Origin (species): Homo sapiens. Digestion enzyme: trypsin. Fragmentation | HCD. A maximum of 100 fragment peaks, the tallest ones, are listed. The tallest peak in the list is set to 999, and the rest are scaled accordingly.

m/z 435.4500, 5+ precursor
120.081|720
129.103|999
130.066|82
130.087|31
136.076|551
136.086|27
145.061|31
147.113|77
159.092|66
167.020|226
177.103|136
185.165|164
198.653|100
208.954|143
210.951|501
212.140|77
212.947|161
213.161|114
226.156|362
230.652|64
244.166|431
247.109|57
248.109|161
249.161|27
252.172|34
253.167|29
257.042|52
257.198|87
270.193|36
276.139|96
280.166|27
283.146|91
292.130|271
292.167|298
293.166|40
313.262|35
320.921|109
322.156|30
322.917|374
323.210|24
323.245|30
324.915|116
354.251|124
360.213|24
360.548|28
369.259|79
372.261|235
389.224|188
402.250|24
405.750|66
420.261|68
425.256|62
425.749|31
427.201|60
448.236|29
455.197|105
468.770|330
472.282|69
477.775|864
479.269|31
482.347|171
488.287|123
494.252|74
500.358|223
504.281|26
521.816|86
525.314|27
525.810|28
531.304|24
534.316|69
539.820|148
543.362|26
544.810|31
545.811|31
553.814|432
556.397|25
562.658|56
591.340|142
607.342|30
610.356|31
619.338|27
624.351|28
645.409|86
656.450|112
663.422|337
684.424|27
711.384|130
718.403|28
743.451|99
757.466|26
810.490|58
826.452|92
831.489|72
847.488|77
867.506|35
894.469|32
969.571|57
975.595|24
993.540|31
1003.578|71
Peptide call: M[Oxidation]KLVLRWYLSGFYKKPK
Assignment confidence: probable, 90%
Also possible: n/a
PTMs: oxidation on M1 | Calculated monoisotopic mass: 2172.2282 Da | Intensity explained: 64% | Protein: Oxysterol-binding protein-related protein 5 (OSBPL5, Q9H0X9) | Residues: 426-442 | Taxon: Homo sapiens | Observed mass: 2172.214 Da
Fragment matches:
  129.103 y1-H2O
  477.775 y8++
  120.081 imm F
  136.076 imm Y
  553.814 b8++
  244.166 y2
  226.156 y2-H2O
  663.422 y5
  468.770 y8-H2O++
  292.167 YK internal
  292.130 SGF internal
  372.261 y3
  500.358 y4
  389.224 b3
  482.347 y4-H2O
  185.165 LV-CO internal
  354.251 y3-H2O
  488.287 b4
  213.161 LV internal
  455.197 SGFY internal
  276.139 b2
  257.198 KK internal
  147.113 y1
  212.140 b2-CH4SO
  472.282 b7++
  534.316 y9++
  420.261 YKK internal
  159.092 imm W
  405.750 y6++
  810.490 y6
  562.658 y13+++
  270.193 LR internal
  867.506 y7
  425.749 y7-NH3++
  610.356 b9++
  145.061 SG internal
  544.810 b8-H2O++
  130.087 y1-NH3
  607.342 y10-NH3++
  253.167 b6+++
  525.810 y9-H2O++ isotope
  619.338 LRWY internal
  525.314 y9-H2O++
  504.281 b12+++